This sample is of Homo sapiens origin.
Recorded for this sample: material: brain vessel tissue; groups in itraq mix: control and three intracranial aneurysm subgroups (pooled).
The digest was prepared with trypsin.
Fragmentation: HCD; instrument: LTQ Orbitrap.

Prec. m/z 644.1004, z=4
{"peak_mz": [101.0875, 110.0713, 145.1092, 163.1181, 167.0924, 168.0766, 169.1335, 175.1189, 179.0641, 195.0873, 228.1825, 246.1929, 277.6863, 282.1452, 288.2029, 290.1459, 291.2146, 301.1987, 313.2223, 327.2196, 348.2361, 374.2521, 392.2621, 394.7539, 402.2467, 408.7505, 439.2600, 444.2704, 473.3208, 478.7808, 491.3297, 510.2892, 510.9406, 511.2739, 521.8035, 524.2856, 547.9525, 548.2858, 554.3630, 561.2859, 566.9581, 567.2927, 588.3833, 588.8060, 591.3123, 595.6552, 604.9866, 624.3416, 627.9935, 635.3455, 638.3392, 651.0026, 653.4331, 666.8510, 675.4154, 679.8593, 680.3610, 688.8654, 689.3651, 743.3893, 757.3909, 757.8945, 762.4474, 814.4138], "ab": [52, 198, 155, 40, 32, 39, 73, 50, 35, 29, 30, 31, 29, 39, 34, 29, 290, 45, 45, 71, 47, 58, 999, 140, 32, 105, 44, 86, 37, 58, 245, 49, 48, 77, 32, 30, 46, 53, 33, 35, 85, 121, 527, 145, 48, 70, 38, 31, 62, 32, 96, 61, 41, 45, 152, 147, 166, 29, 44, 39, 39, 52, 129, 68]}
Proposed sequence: [iTRAQ4plex]-HK[iTRAQ4plex]VYAC[Carbamidomethyl]EVTHQGLSSPVTK[iTRAQ4plex] - 99%
PTMs: an iTRAQ 4-plex tag on the N-terminus, an iTRAQ 4-plex tag on K2, carbamidomethylation on C6 and an iTRAQ 4-plex tag on K19
Formula: C105[13C]9H185N30[15N]3O32S
Backbone bonds with an ion: 17 of 18
Neutral mass: 2572.372 Da
Order taken from the database: H1-K2
Explained peaks: 291.21 (y1), 392.26 (y2), 491.33 (y3), 588.38 (y4), 675.42 (y5), 762.45 (y6), 554.36 (b2), 277.69 (b2^2), 653.43 (b3), 327.22 (b3^2), 408.75 (b4^2), 444.27 (b5^2), 524.29 (b6^2), 588.81 (b7^2), 638.34 (b8^2), 688.87 (b9^2), 757.39 (b10^2), 547.95 (b11^3), 566.96 (b12^3), 374.25 (y2-H2O), 473.32 (y3-H2O), 521.80 (y9-H2O^2), 679.86 (b9-H2O^2), 110.07 (immonium H), 145.11 (cleaved tag), 548.29 (b11^3 iso1), 567.29 (b12^3 iso1), 680.36 (b9-H2O^2 iso1), 689.37 (b9^2 iso1), 757.89 (b10^2 iso1)